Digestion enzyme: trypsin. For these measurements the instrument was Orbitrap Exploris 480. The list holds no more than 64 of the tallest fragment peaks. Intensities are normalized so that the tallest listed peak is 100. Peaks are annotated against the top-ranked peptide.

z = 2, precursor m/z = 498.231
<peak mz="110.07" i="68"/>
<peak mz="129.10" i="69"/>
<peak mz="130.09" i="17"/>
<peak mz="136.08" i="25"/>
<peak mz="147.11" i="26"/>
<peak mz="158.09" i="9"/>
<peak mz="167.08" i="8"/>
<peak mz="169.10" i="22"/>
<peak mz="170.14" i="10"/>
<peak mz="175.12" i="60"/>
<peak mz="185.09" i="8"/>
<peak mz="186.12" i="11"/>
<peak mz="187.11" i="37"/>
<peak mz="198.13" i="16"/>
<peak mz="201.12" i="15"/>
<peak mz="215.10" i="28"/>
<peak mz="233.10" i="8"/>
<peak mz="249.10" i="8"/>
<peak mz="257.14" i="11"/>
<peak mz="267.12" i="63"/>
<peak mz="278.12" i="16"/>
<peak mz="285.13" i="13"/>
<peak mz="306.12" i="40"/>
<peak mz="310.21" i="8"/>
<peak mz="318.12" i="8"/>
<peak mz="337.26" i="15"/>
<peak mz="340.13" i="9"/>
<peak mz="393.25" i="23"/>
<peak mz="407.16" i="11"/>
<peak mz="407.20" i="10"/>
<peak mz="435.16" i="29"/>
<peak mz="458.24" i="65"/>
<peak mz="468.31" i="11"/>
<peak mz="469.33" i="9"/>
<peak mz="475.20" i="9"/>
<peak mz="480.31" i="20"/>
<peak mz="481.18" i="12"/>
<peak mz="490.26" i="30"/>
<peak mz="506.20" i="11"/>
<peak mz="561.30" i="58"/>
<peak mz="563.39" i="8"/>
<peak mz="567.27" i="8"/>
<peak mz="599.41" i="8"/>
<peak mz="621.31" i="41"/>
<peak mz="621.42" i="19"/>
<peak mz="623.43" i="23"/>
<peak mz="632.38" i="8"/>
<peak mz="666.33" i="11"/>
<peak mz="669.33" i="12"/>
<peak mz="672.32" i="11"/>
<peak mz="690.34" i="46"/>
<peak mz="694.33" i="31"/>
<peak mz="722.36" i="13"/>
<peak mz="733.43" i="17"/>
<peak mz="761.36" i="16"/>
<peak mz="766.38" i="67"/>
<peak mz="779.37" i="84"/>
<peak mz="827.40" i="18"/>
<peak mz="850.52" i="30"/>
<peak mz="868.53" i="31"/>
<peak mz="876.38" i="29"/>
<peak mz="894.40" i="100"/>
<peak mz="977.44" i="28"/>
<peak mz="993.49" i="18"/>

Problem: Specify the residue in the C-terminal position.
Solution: Arginine (R).

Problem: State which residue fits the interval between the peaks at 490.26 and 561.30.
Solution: The difference is 71.04, which corresponds to alanine (A), residue mass 71.04.

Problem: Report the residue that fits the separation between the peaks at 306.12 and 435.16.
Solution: It works out to 129.04, which fits glutamate (E) (residue mass 129.04).

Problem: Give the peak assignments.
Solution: {"110.07": "Imm-H", "158.09": "y1-NH3", "175.12": "y1", "278.12": "a3", "306.12": "b3", "407.16": "a4", "435.16": "b4", "490.26": "y4", "506.20": "b5", "561.30": "y5", "690.34": "y6", "827.40": "y7"}

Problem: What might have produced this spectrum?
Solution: (pyro)-QGHEASIDR - almost certain

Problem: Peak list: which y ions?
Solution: y1, y4, y5, y6 and y7.

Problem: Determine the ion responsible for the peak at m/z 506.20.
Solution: m/z 506.20 corresponds to b5, i.e. the first 5 residues (QGHEA), charge 1+.